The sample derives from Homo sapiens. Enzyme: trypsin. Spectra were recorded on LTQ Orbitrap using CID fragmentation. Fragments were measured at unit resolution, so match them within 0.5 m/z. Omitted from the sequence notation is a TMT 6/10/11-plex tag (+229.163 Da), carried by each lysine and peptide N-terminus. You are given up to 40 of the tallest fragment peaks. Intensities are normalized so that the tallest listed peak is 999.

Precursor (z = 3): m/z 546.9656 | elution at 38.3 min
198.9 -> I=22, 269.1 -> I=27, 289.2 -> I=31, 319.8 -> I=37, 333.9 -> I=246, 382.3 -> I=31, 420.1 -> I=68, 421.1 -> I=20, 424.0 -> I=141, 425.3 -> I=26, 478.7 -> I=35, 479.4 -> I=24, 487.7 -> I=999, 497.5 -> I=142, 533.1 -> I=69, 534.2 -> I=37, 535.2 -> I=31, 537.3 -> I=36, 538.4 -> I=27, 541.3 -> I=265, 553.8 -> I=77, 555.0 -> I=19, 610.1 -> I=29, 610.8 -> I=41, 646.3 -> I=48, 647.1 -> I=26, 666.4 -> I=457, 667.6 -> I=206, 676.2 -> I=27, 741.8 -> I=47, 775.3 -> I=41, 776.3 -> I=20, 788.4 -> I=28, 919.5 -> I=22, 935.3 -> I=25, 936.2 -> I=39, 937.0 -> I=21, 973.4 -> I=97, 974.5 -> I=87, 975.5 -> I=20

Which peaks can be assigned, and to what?
y8^2: 487.7
b4: 666.4
prec-H2O^3: 541.3
b4^2: 333.9
b4 M+1: 667.6
b7^2: 497.5
b6-H2O^2 or b2: 424.0
y8: 973.4
b8^2: 553.8
y4: 533.1
y3: 420.1
y5: 646.3
y6: 775.3
b3: 537.3
y2: 289.2
b5^2: 382.3
b3^2: 269.1
y5 M+1: 647.1
y3 M+1: 421.1
y6 M+1: 776.3

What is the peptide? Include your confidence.
- GHLEPTELLMNR: 99%